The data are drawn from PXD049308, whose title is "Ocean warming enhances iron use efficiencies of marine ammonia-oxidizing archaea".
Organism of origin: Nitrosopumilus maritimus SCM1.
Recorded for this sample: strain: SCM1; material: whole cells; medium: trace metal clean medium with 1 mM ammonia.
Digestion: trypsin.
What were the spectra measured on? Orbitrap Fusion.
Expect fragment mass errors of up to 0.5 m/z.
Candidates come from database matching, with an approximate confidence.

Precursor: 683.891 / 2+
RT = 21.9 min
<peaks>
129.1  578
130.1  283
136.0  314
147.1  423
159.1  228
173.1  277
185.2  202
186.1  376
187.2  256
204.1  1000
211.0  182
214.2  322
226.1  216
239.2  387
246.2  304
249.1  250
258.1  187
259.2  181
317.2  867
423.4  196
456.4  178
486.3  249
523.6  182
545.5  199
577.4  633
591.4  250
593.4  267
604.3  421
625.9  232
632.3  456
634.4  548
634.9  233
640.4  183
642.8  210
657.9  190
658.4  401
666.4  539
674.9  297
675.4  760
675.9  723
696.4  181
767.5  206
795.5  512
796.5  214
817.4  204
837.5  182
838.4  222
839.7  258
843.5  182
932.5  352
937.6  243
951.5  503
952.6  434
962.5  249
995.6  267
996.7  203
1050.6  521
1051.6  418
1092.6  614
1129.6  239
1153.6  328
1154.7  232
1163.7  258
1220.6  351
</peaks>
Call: VNGTSLHELVIGK
Match confidence: confident, 99%
PTMs: none | Elemental formula: C60H103N17O19 | Calculated monoisotopic mass: 1365.7616 Da | Share of listed intensity explained: 45% | Bond coverage: 10 of 12 | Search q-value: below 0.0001 | Protein: Small ribosomal subunit protein uS12 (rps12, A9A466) | Position in protein: 127-139 | Protein's organism: Nitrosopumilus maritimus
Interpreted peaks:
129.1: y1-H2O
147.1: y1
186.1: a2
204.1: y2
214.2: b2
317.2: y3
577.4: y11++
634.4: y12++
640.4: y6-H2O
658.4: y6
674.9: precursor-H2O++
795.5: y7
796.5: y7 isotope
838.4: b8
951.5: b9
995.6: y9
996.7: y9 isotope
1050.6: b10
1051.6: b10 isotope
1153.6: y11
1154.7: y11 isotope
1163.7: b11
1220.6: b12